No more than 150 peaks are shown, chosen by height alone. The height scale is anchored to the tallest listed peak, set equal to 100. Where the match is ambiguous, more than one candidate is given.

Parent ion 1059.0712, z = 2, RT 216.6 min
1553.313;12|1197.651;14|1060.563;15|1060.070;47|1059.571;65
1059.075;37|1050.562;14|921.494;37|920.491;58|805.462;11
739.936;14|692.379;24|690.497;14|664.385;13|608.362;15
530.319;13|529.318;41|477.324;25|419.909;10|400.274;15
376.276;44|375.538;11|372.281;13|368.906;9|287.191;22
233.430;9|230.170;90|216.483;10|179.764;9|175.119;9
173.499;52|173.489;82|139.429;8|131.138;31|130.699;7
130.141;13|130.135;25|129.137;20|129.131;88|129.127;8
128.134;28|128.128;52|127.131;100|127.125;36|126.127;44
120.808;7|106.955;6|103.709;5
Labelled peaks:
376.276,y1
477.324,y2
608.362,y3
1197.651,y8
287.191,b1
400.274,b2
529.318,b3
692.379,b4
805.462,b5
920.491,b6
372.281,a2
664.385,a4
1050.562,precursor-NH3++
1059.075,precursor++
230.170,tag ion
126.127,reporter
127.125,reporter
127.131,reporter
128.128,reporter
128.134,reporter
129.127,reporter
129.131,reporter
129.137,reporter
130.135,reporter
130.141,reporter
131.138,reporter
530.319,b3 13C
921.494,b6 13C
1059.571,precursor++ 13C
1060.070,precursor++ 13C2
1060.563,precursor++ 13C3
Leading candidate: [+229.1629]-GLEYLDLSFNQMTK[+229.1629]
Conf.: 0.99
Mods: a TMT 6/10/11-plex tag on the N-terminus and a TMT 6/10/11-plex tag on K14
Error: -0.1 ppm
Matched intensity: 79%
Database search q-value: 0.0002
Measured neutral mass: 2116.128 Da
Order not shown by the fragments: L7-Q11

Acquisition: The sample was obtained from Sus scrofa domesticus. Experimental condition: strain: Large White; material: myocardial tissue. The sample was digested using trypsin. Acquisition: HCD on Orbitrap Fusion.